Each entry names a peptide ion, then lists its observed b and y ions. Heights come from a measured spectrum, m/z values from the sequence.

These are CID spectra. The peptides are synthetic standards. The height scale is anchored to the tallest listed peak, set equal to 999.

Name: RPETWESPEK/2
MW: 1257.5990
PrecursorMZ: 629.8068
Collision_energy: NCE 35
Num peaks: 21
254.161 112 b2
276.155 42 y2
295.145 2 y5++
373.208 304 y3
383.204 70 b3
388.185 8 y6++
460.240 693 y4
484.251 50 b4
492.233 23 b8++
503.230 7 y8++
551.756 28 y9++
589.283 109 y5
670.331 95 b5
775.362 45 y6
799.373 999 b6
876.410 130 y7
886.405 685 b7
983.458 13 b8
1005.452 113 y8
1102.505 154 y9
1112.501 412 b9

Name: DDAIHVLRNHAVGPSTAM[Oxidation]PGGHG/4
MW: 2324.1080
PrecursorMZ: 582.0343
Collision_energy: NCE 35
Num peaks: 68
212.601 79 y5++
213.098 79 y2
231.061 5 b2
270.120 27 y3
286.118 88 y6++
302.098 9 b3
307.503 5 b8+++
321.637 39 y7++
326.158 11 b6++
327.141 30 y4
345.517 8 b9+++
372.161 44 y8++
391.204 15 b10+++
414.883 24 b11+++
415.182 24 b4
424.194 733 y5
431.200 56 y14+++
460.751 33 b8++
464.203 36 y10++
469.214 35 y15+++
492.714 41 y11++
499.264 46 b14+++
517.773 43 b9++
521.248 31 y16+++
528.274 37 b15+++
542.248 49 y12++
552.241 88 b5
558.943 109 y17+++
561.957 129 b16+++
571.229 319 y6
585.636 28 b17+++
586.302 22 b10++
621.821 31 b11++
634.648 999 b18+++
637.652 29 y19+++
642.266 42 y7
646.296 23 y14++
651.310 31 b6
666.999 28 b19+++
671.355 73 b12++
675.346 41 y20+++
699.025 42 y21+++
699.865 114 b13++
703.318 25 y15++
705.013 37 b21+++
737.368 58 y22+++
743.314 96 y8
748.392 27 b14++
750.699 116 b22+++
764.394 35 b7
781.368 27 y16++
791.908 71 b15++
830.346 33 y9
842.432 210 b16++
877.950 441 b17++
887.444 13 y18++
920.495 15 b8
927.399 5 y10
951.468 123 b18++
984.420 4 y11
1012.516 1 y20++
1028.505 2 b20++
1034.538 4 b9
1083.489 1 y12
1105.548 3 y22++
1171.597 1 b10
1242.634 1 b11
1398.724 1 b13

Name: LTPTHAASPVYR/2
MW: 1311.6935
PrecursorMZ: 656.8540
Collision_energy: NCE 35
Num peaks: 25
215.139 4 b2
311.171 1 b6++
312.192 1 b3
338.182 12 y2
382.208 1 y7++
390.206 1 b8++
413.239 5 b4
437.251 4 y3
450.738 139 y8++
488.267 4 b10++
501.262 20 y9++
534.303 43 y4
549.788 999 y10++
550.298 999 b5
600.312 57 y11++
621.336 114 y5
692.373 145 y6
763.410 119 y7
779.405 19 b8
876.457 1 b9
900.469 48 y8
975.526 4 b10
1001.516 21 y9
1098.569 44 y10
1138.589 7 b11

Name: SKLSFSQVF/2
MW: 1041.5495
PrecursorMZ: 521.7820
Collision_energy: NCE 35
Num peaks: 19
166.086 346 y1
216.134 318 b2
265.155 332 y2
282.163 1 b5++
329.218 98 b3
389.708 84 b7++
393.213 69 y3
416.250 272 b4
439.243 939 b8++
478.266 18 y8++
480.245 500 y4
563.319 701 b5
627.314 198 y5
650.351 119 b6
714.346 120 y6
778.409 583 b7
827.430 343 y7
877.478 999 b8
955.525 3 y8

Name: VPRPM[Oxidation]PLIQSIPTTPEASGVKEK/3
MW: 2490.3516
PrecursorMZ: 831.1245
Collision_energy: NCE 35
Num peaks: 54
276.155 7 y2
299.163 7 b5++
324.190 8 y6++
353.230 6 b3
404.231 22 b7++
404.250 22 y3
424.230 20 y8++
450.282 7 b4
460.773 37 b8++
472.756 37 y9++
503.319 16 y4
523.280 47 y10++
524.802 85 b9++
560.340 56 y5
568.318 136 b10++
573.804 17 y11++
597.318 27 b5
622.330 616 y12++
624.860 261 b11++
647.372 20 y6
673.387 24 b12++
678.872 60 y13++
694.370 18 b6
718.409 64 y7
722.388 43 y14++
774.434 67 b14++
786.417 120 y15++
807.455 97 b7
822.961 48 b15++
842.959 7 y16++
847.452 15 y8
887.482 20 b16++
899.501 16 y17++
920.539 87 b8
944.505 318 y9
966.517 6 b18++
1021.546 12 y19++
1044.562 14 b20++
1045.552 85 y10
1048.597 52 b9
1108.609 13 b21++
1135.629 60 b10
1146.600 58 y11
1148.122 9 y21++
1173.130 20 b22++
1243.653 999 y12
1248.713 343 b11
1345.766 6 b12
1356.737 12 y13
1443.769 13 y14
1446.814 3 b13
1547.861 10 b14
1571.828 8 y15
1773.957 2 b16

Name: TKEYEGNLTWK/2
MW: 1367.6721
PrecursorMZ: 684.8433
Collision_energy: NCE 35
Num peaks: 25
230.150 150 b2
326.153 1 b5++
331.187 4 y5++
333.192 80 y2
359.193 203 b3
424.219 1 y7++
434.240 101 y3
518.751 4 b9++
522.256 107 b4
547.324 53 y4
570.272 1 y9++
611.791 6 b10++
634.320 186 y10++
651.298 159 b5
661.367 40 y5
708.320 17 b6
718.388 419 y6
822.363 26 b7
847.431 294 y7
935.447 72 b8
1010.494 675 y8
1036.495 111 b9
1139.537 999 y9
1222.574 102 b10
1267.632 1 y10

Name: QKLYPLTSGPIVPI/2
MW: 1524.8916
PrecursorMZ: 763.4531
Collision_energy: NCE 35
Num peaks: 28
229.155 246 y2
257.161 4 b2
328.223 40 y3
370.245 16 b3
441.307 3 y4
466.266 2 b8++
533.308 173 b4
538.360 34 y5
543.303 9 b10++
595.381 45 y6
599.845 47 b11++
630.361 38 b5
649.379 479 b12++
682.413 83 y7
697.906 105 b13++
699.424 21 y13++
743.445 42 b6
783.461 24 y8
844.493 47 b7
896.545 18 y9
931.525 40 b8
988.546 26 b9
993.598 365 y10
1085.599 6 b10
1156.661 30 y11
1198.683 84 b11
1269.745 21 y12
1297.751 999 b12

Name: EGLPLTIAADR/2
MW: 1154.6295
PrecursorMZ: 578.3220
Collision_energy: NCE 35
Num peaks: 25
175.119 15 y1
187.071 63 b2
273.156 10 y5++
290.146 52 y2
300.155 145 b3
323.680 1 y6++
361.183 124 y3
380.222 9 y7++
397.208 9 b4
428.748 865 y8++
432.220 557 y4
485.290 86 y9++
510.292 35 b5
513.801 3 y10++
545.304 193 y5
611.340 30 b6
646.352 334 y6
724.424 52 b7
759.436 50 y7
795.461 24 b8
856.489 999 y8
866.498 9 b9
969.573 8 y9
981.525 15 b10
1026.594 2 y10